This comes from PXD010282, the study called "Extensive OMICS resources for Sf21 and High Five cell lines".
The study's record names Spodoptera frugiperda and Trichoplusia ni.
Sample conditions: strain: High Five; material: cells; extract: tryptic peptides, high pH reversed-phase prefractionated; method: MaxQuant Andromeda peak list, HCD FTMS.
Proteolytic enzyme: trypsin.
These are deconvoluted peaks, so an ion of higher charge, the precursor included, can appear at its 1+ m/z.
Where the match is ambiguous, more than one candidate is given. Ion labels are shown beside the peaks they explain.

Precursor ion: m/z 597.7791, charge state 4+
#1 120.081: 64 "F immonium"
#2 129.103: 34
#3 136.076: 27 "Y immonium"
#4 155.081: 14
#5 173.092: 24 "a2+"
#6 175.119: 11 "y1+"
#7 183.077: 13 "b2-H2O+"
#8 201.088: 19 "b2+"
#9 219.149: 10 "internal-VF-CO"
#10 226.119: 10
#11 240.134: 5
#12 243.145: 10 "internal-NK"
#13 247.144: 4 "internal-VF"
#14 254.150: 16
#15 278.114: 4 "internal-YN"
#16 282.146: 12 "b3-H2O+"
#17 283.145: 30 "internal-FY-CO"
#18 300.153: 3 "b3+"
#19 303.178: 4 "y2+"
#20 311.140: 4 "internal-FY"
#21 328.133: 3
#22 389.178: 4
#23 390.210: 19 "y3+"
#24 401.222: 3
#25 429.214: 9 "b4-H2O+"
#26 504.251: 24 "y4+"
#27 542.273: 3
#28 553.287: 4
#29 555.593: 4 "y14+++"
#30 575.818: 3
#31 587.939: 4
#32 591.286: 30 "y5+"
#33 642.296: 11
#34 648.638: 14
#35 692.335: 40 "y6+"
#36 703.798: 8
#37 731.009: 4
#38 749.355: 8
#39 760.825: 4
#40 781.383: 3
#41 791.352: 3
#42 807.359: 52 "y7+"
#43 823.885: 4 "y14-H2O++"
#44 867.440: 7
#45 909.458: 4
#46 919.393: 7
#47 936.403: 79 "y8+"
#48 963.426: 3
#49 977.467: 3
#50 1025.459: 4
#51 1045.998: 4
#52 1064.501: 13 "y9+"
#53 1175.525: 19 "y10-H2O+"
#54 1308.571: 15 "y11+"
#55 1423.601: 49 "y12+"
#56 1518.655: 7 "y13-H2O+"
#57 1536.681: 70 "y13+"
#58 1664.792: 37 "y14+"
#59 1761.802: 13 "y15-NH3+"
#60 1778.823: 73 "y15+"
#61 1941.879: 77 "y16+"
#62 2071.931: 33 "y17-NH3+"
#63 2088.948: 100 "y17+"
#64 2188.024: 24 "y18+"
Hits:
- EAVFYNKLDDEKEDTSNSQR (secure)
Modifications: none
Error: -0.2 ppm
Matched intensity: 84%
Protein: Sulfide:quinone oxidoreductase, mitochondrial (LOC113494746, A0A7E5VLC4)
Protein's organism: Trichoplusia ni
Neutral mass: 2387.087 Da